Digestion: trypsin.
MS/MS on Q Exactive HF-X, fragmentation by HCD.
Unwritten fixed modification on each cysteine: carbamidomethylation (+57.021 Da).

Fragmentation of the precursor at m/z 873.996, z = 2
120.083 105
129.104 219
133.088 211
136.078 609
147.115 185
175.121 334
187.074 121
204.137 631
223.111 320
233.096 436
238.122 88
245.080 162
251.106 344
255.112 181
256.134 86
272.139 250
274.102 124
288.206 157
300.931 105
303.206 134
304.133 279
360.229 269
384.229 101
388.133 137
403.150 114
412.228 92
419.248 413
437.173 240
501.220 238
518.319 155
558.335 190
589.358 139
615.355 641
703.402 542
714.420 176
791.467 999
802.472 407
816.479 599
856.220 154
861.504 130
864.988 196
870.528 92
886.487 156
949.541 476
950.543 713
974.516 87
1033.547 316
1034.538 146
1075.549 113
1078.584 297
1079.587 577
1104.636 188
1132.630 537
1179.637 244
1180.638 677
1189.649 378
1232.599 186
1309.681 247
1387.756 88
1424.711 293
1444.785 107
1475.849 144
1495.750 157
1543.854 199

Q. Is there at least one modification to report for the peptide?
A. The answer is no.

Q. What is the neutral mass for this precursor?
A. Multiplying (m/z − 1.00728) by 2 gives a neutral mass of 1745.977 Da.

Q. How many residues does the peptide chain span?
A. 17 residues in total.

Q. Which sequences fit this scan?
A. DRPIGSFLFVGPTGVGK
Match confidence: secure

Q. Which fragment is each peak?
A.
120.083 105 immonium F
129.104 219 y(1)-H2O
133.088 211 ?
136.078 609 ?
147.115 185 y(1)
175.121 334 ?
187.074 121 ?
204.137 631 y(2)
223.111 320 ?
233.096 436 ?
238.122 88 int. GPT-H2O
245.080 162 ?
251.106 344 ?
255.112 181 b(2)-NH3
256.134 86 int. GPT
272.139 250 b(2)
274.102 124 ?
288.206 157 ?
300.931 105 ?
303.206 134 y(3)
304.133 279 ?
360.229 269 y(4)
384.229 101 ?
388.133 137 ?
403.150 114 ?
412.228 92 ?
419.248 413 ?
437.173 240 ?
501.220 238 ?
518.319 155 ?
558.335 190 y(6)
589.358 139 ?
615.355 641 y(7)
703.402 542 ?
714.420 176 y(8)
791.467 999 ?
802.472 407 ?
816.479 599 y(16)^2+
856.220 154 ?
861.504 130 y(9)
864.988 196 precursor-H2O^2+
870.528 92 ?
886.487 156 b(8)
949.541 476 ?
950.543 713 ?
974.516 87 ?
1033.547 316 b(9)
1034.538 146 ?
1075.549 113 ?
1078.584 297 ?
1079.587 577 ?
1104.636 188 y(11)-NH3
1132.630 537 b(10)
1179.637 244 ?
1180.638 677 ?
1189.649 378 b(11)
1232.599 186 ?
1309.681 247 ?
1387.756 88 b(13)
1424.711 293 ?
1444.785 107 b(14)
1475.849 144 y(15)
1495.750 157 ?
1543.854 199 b(15)
Further peaks fit a co-eluting peptide: YSADETEFVNAVMIR (2+), giving y(1) 175.12, b(2) 251.11, y(2) 288.21, y(3) 419.25, b(4) 437.17, y(4) 518.32, y(5) 589.36, y(6) 703.40, y(7) 802.47, y(8) 949.54, y(9) 1078.58, y(10) 1179.64